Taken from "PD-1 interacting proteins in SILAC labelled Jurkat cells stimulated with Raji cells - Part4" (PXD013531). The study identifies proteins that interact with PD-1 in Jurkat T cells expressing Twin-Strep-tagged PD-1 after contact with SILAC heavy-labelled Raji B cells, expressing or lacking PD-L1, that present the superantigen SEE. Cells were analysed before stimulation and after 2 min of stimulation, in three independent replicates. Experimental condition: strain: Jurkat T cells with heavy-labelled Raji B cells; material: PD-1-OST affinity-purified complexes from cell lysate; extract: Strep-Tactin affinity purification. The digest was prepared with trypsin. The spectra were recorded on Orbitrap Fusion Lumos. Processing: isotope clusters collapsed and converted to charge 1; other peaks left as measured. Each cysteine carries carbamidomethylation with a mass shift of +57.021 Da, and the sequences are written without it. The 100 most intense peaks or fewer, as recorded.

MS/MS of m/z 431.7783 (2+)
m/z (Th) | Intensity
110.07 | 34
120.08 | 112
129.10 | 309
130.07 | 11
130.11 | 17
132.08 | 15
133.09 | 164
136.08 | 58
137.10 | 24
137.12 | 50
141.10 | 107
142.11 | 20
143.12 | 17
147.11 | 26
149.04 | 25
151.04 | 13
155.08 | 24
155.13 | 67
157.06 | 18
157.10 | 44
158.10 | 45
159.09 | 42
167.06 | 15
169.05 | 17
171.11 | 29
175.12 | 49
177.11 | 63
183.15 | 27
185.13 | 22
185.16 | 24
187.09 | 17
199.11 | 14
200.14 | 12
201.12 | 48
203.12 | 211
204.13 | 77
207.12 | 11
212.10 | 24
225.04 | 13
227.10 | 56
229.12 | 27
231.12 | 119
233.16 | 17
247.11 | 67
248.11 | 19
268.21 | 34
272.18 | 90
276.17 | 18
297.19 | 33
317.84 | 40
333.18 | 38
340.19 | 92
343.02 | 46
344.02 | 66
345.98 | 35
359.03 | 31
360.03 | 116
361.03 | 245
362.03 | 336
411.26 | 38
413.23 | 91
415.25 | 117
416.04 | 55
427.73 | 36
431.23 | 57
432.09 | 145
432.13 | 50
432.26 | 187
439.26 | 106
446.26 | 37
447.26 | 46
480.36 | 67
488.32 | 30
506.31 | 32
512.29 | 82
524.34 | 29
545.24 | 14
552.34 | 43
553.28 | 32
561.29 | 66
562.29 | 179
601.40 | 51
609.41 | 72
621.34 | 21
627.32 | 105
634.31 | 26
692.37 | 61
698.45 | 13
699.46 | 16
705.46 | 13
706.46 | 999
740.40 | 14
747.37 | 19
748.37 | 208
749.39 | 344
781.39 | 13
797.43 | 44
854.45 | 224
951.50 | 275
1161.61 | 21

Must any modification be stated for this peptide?
Yes. Reportable: a heavy SILAC label on K8.

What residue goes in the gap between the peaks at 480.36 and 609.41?
For a gap of 129.05, the match is glutamate (E), with residue mass 129.04.

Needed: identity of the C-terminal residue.
Lysine (K).

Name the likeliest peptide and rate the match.
  GVPELVLK[Label:13C(6)15N(2)] (very high)

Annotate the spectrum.
129.10 a2
130.11 a2 isotope
137.12 y1-H2O
155.13 y1
157.10 b2
268.21 y2
340.19 internal-PEL
439.26 internal-VPEL
480.36 y4
552.34 internal-PELVL
609.41 y5
706.46 y6

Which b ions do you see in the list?
b2.

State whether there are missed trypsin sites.
Missed sites: 0.